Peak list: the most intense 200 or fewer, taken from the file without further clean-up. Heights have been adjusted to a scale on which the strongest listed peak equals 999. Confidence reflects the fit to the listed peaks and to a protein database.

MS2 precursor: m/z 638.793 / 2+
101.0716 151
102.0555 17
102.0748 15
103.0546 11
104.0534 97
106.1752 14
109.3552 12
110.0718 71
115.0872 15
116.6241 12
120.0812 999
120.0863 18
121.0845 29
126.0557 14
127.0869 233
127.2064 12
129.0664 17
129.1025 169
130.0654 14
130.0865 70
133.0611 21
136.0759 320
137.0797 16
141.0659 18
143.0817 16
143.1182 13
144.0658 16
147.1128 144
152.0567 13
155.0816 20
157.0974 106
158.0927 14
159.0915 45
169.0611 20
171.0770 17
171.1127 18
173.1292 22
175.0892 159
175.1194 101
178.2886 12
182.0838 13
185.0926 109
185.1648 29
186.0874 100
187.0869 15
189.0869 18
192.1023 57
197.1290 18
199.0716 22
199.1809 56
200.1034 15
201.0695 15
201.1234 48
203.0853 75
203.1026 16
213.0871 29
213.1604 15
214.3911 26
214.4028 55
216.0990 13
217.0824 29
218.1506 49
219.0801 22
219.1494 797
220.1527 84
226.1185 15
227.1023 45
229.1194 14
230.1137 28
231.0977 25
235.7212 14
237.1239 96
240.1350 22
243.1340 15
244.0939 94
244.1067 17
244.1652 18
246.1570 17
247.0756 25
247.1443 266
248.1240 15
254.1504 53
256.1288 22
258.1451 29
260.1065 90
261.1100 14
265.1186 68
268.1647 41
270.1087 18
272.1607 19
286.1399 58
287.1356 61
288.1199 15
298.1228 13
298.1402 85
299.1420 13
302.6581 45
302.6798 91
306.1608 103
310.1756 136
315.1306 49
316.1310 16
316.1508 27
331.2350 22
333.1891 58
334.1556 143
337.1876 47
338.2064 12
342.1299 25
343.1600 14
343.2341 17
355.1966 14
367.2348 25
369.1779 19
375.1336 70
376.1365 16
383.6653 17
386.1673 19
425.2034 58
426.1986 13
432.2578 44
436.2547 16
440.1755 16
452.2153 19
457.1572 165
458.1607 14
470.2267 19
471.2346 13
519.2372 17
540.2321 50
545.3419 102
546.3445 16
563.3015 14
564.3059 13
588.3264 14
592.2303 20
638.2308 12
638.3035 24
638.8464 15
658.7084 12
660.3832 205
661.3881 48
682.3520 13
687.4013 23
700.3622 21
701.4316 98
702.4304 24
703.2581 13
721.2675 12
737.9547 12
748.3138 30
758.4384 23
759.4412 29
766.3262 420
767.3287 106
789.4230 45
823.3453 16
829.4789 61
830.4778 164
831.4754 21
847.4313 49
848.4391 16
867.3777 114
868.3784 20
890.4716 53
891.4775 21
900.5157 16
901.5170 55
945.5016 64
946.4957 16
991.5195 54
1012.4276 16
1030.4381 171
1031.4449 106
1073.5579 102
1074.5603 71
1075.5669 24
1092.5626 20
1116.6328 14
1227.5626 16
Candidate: FVYTPEDDYK
Probability: 99%
Molecular formula: C60H81N11O20
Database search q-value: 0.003
Precursor neutral mass: 1275.571 Da
Stretches of unproven order: F1-V2, P5-E6
Annotated peaks:
102.0555 → imm(E)
120.0812 → imm(F)
121.0845 → imm(F) iso1
129.1025 → y1-H2O
130.0865 → y1-NH3
136.0759 → imm(Y)
137.0797 → imm(Y) iso1
147.1128 → y1
219.1494 → a2
220.1527 → a2 iso1
227.1023 → int PE
237.1239 → int YT-CO
247.1443 → b2
265.1186 → int YT
310.1756 → y2
342.1299 → int PED
383.6653 → y6++
425.2034 → y3
457.1572 → int PEDD
458.1607 → int PEDD iso1
540.2321 → y4
748.3138 → y6-H2O
766.3262 → y6
767.3287 → y6 iso1
867.3777 → y7
868.3784 → y7 iso1
1012.4276 → y8-H2O
1030.4381 → y8
1031.4449 → y8 iso1

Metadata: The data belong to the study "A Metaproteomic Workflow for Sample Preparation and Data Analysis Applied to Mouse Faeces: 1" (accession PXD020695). Sample details: organism: mouse gut metagenome; material: faeces. Proteins were proteolysed with trypsin. How were the spectra acquired? On Q Exactive HF, using HCD.